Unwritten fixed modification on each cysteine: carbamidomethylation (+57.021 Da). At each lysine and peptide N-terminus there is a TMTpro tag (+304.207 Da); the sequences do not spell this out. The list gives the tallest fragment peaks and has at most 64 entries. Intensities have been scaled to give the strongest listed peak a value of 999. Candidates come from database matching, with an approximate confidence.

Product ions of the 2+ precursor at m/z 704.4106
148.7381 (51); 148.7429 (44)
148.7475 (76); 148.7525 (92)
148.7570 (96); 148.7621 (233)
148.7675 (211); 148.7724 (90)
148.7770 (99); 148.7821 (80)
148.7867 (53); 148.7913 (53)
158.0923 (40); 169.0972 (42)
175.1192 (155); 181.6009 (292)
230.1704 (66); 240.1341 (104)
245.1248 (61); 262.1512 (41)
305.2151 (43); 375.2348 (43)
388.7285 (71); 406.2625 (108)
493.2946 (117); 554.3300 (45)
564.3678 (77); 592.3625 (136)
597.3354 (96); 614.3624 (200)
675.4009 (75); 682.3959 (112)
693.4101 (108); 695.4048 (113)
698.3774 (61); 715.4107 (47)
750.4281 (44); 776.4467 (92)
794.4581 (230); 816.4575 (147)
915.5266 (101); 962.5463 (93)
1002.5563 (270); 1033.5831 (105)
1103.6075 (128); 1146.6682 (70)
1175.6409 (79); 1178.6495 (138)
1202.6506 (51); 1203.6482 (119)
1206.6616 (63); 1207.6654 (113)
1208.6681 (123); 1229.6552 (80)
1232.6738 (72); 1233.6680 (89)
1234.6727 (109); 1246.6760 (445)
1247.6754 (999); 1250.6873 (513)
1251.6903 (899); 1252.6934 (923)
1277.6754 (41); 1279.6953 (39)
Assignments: 158.0923 y1-NH3, 175.1192 y1, 240.1341 internal-PAA, 245.1248 y2-NH3, 262.1512 y2, 305.2151 intact tag, 375.2348 y3, 406.2625 b1, 493.2946 b2, 564.3678 a3, 592.3625 b3, 597.3354 y6-NH3, 614.3624 y6, 675.4009 b4-H2O, 693.4101 b4, 695.4048 precursor-H2O++, 698.3774 y7-NH3, 715.4107 y7, 776.4467 b5-H2O, 794.4581 b5, 816.4575 y8, 915.5266 y9, 962.5463 b7, 1002.5563 y10, 1033.5831 b8, 1146.6682 b9
Proposed sequence: TSVTTPAALSR, 99%
Calculated mass: 1406.8054 Da
Mass error: +0.9 ppm
Protein: Treacle protein (Tcof1, O08784)
Residues: 905-915
Stretches of unproven order: P6-A7

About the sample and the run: This sample is of Mus musculus origin. Sample conditions: multiplex: pooled TMTpro-16plex channels of mixed experimental conditions. The digest was prepared with trypsin. Spectra were recorded on Orbitrap Eclipse using HCD fragmentation.